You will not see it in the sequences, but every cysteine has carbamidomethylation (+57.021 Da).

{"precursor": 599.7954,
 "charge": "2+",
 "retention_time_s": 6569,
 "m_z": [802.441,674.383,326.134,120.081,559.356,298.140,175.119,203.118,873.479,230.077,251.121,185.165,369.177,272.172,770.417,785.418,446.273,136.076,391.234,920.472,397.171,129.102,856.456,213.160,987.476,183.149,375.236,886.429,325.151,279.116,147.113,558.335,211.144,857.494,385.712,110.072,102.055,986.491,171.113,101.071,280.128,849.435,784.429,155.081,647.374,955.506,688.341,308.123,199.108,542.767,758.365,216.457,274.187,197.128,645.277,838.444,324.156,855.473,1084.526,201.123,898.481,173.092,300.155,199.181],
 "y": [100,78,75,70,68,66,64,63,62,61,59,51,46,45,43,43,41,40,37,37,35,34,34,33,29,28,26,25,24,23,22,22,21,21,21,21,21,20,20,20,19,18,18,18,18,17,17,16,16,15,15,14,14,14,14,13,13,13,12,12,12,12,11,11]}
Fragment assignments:
- y1, 147.113
- y3, 391.234
- y7, 849.435
- y8, 920.472
- b2, 279.116
- y1-H2O, 129.102
- a2, 251.121
- imm. E, 102.055
- imm. F, 120.081
Peptide: FMATEVEPFK - 90%
Modifications: none | Molecular formula: C56H83N11O16S | Theoretical neutral mass: 1197.5740 Da | Precursor mass error: +1.9 ppm | Explained intensity: 16% | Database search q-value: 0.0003 | Protein: Metal transporter CNNM1 (CNNM1, Q9NRU3) | Organism: Homo sapiens | Observed mass: 1197.576 Da | Stretches of unproven order: F1-M2, T4-E7, P8-F9

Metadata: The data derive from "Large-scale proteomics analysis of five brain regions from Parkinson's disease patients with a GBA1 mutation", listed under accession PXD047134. The sample originates from Homo sapiens. Tissue lysed in 5% SDS, S-Trap digestion with trypsin, nanoUPLC C18 (T3 HSS) 150 min gradient, Q Exactive HFX, data-dependent acquisition Top20. Recorded for this sample: material: brain tissue; clinical group: idiopathic Parkinson's disease. Cleaved with trypsin. Ions fragmented via HCD.